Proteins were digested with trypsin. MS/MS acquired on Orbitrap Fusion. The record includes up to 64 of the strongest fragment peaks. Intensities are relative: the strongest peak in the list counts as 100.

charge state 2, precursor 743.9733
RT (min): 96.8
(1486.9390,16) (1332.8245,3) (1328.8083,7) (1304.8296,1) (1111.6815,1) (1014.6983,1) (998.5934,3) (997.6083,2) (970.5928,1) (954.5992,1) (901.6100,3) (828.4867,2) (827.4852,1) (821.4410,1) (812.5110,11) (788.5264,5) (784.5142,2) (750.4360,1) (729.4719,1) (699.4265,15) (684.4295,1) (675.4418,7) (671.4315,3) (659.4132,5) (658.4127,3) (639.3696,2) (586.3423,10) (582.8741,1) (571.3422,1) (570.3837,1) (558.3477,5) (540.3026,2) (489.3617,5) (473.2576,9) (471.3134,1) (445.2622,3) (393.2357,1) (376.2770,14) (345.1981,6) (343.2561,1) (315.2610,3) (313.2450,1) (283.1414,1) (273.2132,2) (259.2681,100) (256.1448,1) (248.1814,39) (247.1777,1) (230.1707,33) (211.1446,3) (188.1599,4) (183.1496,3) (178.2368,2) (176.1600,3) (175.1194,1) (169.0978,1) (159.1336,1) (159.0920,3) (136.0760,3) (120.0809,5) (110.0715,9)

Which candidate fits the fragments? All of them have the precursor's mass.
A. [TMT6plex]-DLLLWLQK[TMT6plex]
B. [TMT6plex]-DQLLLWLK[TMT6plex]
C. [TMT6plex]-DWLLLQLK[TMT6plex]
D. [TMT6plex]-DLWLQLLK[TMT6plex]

The answer is B, [TMT6plex]-DQLLLWLK[TMT6plex]. Matched b and y ions: 3 for A, 13 for B, 5 for C and 5 for D.

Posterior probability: 99%
Ions assigned: 230.1707 cleaved tag, 1486.9390 p+, 699.4265 b4+, 376.2770 y1+, 812.5110 b5+, 586.3423 b3+, 473.2576 b2+, 675.4418 y3+, 345.1981 b1+, 788.5264 y4+, 489.3617 y2+, 558.3477 a3+, 998.5934 b6+, 658.4127 y3-NH3+, 445.2622 a2+, 159.0920 imm(W), 901.6100 y5+, 671.4315 a4+, 784.5142 a5+, 970.5928 a6+, 1111.6815 b7+, 1014.6983 y6+